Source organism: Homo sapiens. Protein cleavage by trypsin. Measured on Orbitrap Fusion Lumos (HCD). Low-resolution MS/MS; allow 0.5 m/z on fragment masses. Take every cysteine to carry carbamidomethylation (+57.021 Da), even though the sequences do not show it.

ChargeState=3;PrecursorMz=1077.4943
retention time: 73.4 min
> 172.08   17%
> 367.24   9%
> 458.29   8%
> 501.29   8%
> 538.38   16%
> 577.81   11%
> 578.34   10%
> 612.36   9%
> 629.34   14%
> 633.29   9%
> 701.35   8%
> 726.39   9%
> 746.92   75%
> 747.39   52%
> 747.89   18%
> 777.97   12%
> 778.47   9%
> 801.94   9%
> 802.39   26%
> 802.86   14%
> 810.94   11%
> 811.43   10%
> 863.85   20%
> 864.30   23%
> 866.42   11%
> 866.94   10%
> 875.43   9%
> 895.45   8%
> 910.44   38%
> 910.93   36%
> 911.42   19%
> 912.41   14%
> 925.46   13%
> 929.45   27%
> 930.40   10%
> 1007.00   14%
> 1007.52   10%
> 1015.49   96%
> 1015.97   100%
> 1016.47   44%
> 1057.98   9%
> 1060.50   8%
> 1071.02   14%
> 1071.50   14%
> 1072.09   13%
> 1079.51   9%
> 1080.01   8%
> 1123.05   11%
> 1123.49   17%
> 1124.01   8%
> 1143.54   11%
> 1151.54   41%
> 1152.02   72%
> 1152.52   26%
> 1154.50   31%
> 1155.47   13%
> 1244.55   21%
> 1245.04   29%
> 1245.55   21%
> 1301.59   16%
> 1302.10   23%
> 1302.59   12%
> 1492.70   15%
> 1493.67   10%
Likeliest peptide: [Carbamyl]-QTNNQNWGSQPIAQQPLQGGDHSGNYGYK
Estimated probability: 85%
Other candidates: none of these (prob. 15%)
Bond coverage: 15 of 28
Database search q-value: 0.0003
Protein match: Heterogeneous nuclear ribonucleoprotein Q (SYNCRIP, O60506)
Protein's organism: Homo sapiens
Peak assignments:
> 172.08   17% (b1)
> 367.24   9% (y3)
> 458.29   8% (n/a)
> 501.29   8% (b4)
> 538.38   16% (n/a)
> 577.81   11% (y11^2 or y16-H2O^3)
> 578.34   10% (n/a)
> 612.36   9% (n/a)
> 629.34   14% (b5)
> 633.29   9% (n/a)
> 701.35   8% (y6)
> 726.39   9% (b6-NH3)
> 746.92   75% (y14^2)
> 747.39   52% (n/a)
> 747.89   18% (n/a)
> 777.97   12% (n/a)
> 778.47   9% (n/a)
> 801.94   9% (n/a)
> 802.39   26% (n/a)
> 802.86   14% (n/a)
> 810.94   11% (y15^2)
> 811.43   10% (n/a)
> 863.85   20% (n/a)
> 864.30   23% (n/a)
> 866.42   11% (n/a)
> 866.94   10% (n/a)
> 875.43   9% (n/a)
> 895.45   8% (n/a)
> 910.44   38% (y17^2)
> 910.93   36% (n/a)
> 911.42   19% (n/a)
> 912.41   14% (n/a)
> 925.46   13% (y8)
> 929.45   27% (b7)
> 930.40   10% (b7 M+1)
> 1007.00   14% (n/a)
> 1007.52   10% (n/a)
> 1015.49   96% (n/a)
> 1015.97   100% (y19^2)
> 1016.47   44% (n/a)
> 1057.98   9% (n/a)
> 1060.50   8% (n/a)
> 1071.02   14% (n/a)
> 1071.50   14% (n/a)
> 1072.09   13% (n/a)
> 1079.51   9% (n/a)
> 1080.01   8% (y20^2)
> 1123.05   11% (n/a)
> 1123.49   17% (y21^2)
> 1124.01   8% (n/a)
> 1143.54   11% (n/a)
> 1151.54   41% (n/a)
> 1152.02   72% (y22^2)
> 1152.52   26% (n/a)
> 1154.50   31% (y11)
> 1155.47   13% (y11 M+1)
> 1244.55   21% (n/a)
> 1245.04   29% (y23^2)
> 1245.55   21% (n/a)
> 1301.59   16% (n/a)
> 1302.10   23% (y24^2)
> 1302.59   12% (n/a)
> 1492.70   15% (y14)
> 1493.67   10% (y14 M+1)